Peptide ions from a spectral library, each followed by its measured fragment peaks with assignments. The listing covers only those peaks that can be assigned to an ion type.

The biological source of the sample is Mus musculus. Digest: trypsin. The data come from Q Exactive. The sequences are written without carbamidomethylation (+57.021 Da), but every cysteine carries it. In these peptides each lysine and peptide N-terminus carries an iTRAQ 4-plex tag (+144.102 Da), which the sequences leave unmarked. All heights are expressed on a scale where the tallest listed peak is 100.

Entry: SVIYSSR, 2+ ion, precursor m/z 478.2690
145.108: 100 [cleaved tag]
175.119: 93 [y1]
232.141: 59 [b1]
331.210: 55 [b2]
724.400: 54 [y6]
625.331: 52 [y5]
512.246: 47 [y4]
158.092: 46 [y1-NH3]
136.076: 45 [Imm-Y]
444.294: 43 [b3]
245.124: 27 [y2-NH3]
332.156: 27 [y3-NH3]
495.220: 24 [y4-NH3]
204.146: 23 [a1]
349.183: 17 [y3]
416.299: 15 [a3]
303.215: 15 [a2]
112.087: 15 [Imm-R-NH3]
262.151: 12 [y2]
781.421: 9 [b6]
Estimated probability: 0.99